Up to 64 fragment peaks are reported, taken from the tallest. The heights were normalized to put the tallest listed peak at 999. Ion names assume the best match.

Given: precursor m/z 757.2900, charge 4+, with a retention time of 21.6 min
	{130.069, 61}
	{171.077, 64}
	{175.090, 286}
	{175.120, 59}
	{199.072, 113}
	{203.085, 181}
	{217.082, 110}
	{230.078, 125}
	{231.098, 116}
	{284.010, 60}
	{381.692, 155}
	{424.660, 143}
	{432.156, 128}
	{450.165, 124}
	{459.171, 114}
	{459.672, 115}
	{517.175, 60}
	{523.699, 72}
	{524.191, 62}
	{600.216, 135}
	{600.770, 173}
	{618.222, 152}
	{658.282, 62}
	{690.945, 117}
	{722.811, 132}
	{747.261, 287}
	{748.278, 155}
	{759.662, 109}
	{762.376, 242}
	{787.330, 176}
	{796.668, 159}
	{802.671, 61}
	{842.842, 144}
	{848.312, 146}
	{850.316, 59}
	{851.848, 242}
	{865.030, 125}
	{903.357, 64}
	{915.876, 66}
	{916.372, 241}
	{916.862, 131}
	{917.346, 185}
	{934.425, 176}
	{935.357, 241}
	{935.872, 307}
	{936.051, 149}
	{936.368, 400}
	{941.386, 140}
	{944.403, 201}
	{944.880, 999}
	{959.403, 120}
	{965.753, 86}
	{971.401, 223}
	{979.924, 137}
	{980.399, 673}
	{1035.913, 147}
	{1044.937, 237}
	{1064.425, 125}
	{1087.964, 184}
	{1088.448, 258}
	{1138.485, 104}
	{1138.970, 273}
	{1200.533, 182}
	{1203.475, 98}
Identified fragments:
- y1, 175.120
- y6, 762.376
- y6^2, 381.692
- y8, 934.425
- y10, 1200.533
- y10^2, 600.770
- y11^2, 658.282
- y12^2, 722.811
- y13^2, 787.330
- y14^2, 851.848
- y15^2, 916.372
- y16^2, 944.880
- y17^2, 980.399
- y19^2, 1088.448
- y20^2, 1138.970
- y21^2, 1203.475
- b2, 203.085
- b4, 432.156
- y14-18^2, 842.842
- y16-18^2, 935.872
- y16-17^2, 936.368
- y17-18^2, 971.401
- y18-18^2, 1035.913
- a2, 175.090
- SE-18 internal, 199.072
- SE internal, 217.082
- ND internal, 230.078
- TE internal, 231.098
Suggested sequence: MANDSTETSEAGEEEEDHEGDSENKER at M+1
Confidence in the match: about even
Not ruled out: MAN(deam)DSTETSEAGEEEEDHEGDSENKER [less likely]
The 1 Da shift has two readings: isotope or deamidation.
Organism: Homo sapiens

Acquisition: The sample analysed here came from Homo sapiens. Dissociation method: HCD.